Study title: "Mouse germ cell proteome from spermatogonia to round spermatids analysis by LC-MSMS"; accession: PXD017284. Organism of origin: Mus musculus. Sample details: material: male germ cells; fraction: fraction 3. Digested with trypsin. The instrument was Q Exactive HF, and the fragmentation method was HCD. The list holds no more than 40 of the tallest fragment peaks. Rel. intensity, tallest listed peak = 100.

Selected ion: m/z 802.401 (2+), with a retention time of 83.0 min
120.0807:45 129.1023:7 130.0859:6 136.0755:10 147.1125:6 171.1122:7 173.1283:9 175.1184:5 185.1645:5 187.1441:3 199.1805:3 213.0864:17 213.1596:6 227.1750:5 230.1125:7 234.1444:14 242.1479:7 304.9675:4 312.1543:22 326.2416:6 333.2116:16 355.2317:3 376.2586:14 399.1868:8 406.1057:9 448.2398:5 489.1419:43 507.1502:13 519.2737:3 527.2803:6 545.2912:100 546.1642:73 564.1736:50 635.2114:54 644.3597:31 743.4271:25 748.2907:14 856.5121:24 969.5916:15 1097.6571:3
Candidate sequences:
  C[+39.9949]DFTGALIVVPDVSK [0.70]
Precursor neutral mass: 1602.787 Da
Interpreted peaks:
- F immonium, 120.0807
- y1-18, 129.1023
- y1-17, 130.0859
- y1, 147.1125
- internal IV-28, 185.1645
- internal LI-28, 199.1805
- internal PD, 213.0864
- internal IV, 213.1596
- internal LI, 227.1750
- internal TGA, 230.1125
- y2, 234.1444
- internal GAL, 242.1479
- internal VPD, 312.1543
- internal LIV, 326.2416
- y3, 333.2116
- internal GALI, 355.2317
- internal PDVS, 399.1868
- b3, 406.1057
- y4, 448.2398
- b4-18, 489.1419
- b4, 507.1502
- y5-18, 527.2803
- y5, 545.2912
- b5-18, 546.1642
- b5, 564.1736
- b6, 635.2114
- y6, 644.3597
- y7, 743.4271
- b7, 748.2907
- y8, 856.5121
- y9, 969.5916
- y11, 1097.6571